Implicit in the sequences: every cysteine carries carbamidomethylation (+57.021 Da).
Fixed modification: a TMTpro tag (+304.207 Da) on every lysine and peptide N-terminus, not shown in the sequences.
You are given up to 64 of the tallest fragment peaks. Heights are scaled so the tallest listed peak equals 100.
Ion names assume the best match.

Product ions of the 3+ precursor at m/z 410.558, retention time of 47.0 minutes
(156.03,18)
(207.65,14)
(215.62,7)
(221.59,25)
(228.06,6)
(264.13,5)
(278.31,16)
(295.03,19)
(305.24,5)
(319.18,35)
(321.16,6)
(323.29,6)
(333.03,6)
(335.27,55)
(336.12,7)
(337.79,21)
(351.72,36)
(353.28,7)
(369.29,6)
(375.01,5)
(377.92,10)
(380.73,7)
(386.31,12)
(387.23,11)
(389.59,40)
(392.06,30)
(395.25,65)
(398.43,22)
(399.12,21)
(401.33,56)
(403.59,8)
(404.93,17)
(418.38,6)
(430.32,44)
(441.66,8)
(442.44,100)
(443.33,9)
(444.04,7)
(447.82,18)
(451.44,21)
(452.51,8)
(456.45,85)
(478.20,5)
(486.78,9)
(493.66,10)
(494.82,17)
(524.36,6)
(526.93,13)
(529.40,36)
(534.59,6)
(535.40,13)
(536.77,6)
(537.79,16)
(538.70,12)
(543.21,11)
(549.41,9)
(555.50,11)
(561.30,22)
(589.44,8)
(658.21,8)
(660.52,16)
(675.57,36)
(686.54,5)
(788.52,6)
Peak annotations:
y1	156.03
b1^2+	221.59
b2^2+	278.31
y2	319.18
b3^2+	335.27
b4^2+	392.06
precursor-H2O^3+	404.93
b1	442.44
b1 isotope	443.33
b5^2+	456.45
b6^2+	537.79
b2	555.50
y4	561.30
y5	675.57
y6	788.52
Ranking:
1) HLNLEYH: 99%
Calculated mass: 1228.6525 Da
Intensity explained: 40%
Backbone bonds with an ion: 6 of 6
Protein match: Isocitrate dehydrogenase [NAD] subunit, mitochondrial (Idh3b, Q91VA7)
Position in protein: 334-340
Residues whose order the peaks leave open: none

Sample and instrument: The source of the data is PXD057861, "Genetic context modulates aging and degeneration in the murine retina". Organism(s): Mus musculus. Proteolysis: trypsin. Fragment spectra were generated by CID and measured on Orbitrap Eclipse. Fragment tolerance: 0.5 m/z.